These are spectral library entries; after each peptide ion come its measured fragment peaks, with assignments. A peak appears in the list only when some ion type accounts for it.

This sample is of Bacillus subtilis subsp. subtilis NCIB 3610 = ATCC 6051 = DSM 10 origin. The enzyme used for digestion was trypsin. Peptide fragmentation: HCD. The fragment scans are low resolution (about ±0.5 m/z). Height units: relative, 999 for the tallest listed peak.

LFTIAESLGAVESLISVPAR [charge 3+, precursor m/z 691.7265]
233.21 196 a2+
261.17 142 b2+
326.17 138 y3-NH3+
343.22 398 y3+
362.10 133 b3+
363.19 36 b3+ isotope
442.28 287 y4+
443.29 84 y4+ isotope
475.18 30 b4+
511.20 32 y5-H2O+
529.25 999 y5+
530.25 265 y5+ isotope
546.20 27 b5+
642.29 795 y6+
643.28 295 y6+ isotope
657.27 47 b6-H2O+
675.23 55 b6+
755.37 99 y7+
824.45 32 y8-H2O+
842.36 193 y8+
932.43 42 b9+
971.47 164 y9+
1003.41 61 b10+
1070.55 52 y10+
1071.62 41 y10+ isotope
1198.60 58 y12+
Confidence: high, 99%

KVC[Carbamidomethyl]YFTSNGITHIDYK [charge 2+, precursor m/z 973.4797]
210.16 92 b2-H2O+
211.06 186 b2-NH3+
228.23 168 b2+
310.17 999 y2+
360.18 136 a3+
371.18 114 b3-NH3+
388.14 279 b3+
407.28 78 y3-H2O+
425.16 791 y3+
426.09 292 y3+ isotope
521.28 64 y4-NH3+
523.25 286 a4+
538.19 462 y4+
539.21 174 y4+ isotope
551.23 171 b4+
552.14 63 b4+ isotope
670.26 107 a5+
675.24 355 y5+
676.23 203 y5+ isotope
698.20 219 b5+
699.23 113 b5+ isotope
705.28 325 b12++
776.36 383 y6+
799.33 93 b6+
819.38 950 b14++
886.39 181 b7+
946.36 185 y8+
965.24 613 prec-NH3++
1060.44 126 y9+
1147.57 188 y10+
1170.56 70 b10+
Confidence: high, 99%